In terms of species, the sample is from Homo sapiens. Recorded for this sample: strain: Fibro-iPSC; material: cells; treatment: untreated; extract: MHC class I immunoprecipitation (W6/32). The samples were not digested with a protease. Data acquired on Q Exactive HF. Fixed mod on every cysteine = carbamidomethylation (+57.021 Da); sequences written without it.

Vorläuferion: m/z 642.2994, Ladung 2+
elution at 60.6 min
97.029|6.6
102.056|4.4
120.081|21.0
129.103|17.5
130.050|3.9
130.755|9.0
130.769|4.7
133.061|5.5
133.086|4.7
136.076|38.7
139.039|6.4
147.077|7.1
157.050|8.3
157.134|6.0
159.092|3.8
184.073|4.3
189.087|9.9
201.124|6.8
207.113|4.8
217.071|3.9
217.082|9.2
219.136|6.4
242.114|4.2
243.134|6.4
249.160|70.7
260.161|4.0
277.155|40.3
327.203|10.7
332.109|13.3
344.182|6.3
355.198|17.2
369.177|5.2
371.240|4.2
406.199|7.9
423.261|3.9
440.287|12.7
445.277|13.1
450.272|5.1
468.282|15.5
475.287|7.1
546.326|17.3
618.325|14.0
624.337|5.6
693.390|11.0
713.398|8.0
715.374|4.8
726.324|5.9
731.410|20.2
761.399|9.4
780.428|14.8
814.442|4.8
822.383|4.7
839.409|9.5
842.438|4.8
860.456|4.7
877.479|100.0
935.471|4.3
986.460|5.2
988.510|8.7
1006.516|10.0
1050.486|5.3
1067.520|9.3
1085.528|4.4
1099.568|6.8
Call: SEDILKGFM[Oxidation]NN
Probability correct: 90%
Alternative assignments: none found
PTMs: oxidation on M9
Molecular formula: C54H86N14O20S
Calculated monoisotopic mass: 1282.5864 Da
Precursor mass error: -1.6 ppm
Share of listed intensity explained: 14%
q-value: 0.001
Source protein: Nuclear receptor-binding factor 2 (NRBF2, Q96F24)
Location: 277-287
Precursor neutral mass: 1282.584 Da
Residues whose order the peaks leave open: S1-E2, K6-N10
Peak assignments:
133.06  y1
726.32  y6
839.41  y7
1067.52  y9
217.08  b2
332.11  b3
822.38  y7-NH3
935.47  y8-NH3
1050.49  y9-NH3
189.09  a2
102.06  immonium E
120.08  immonium F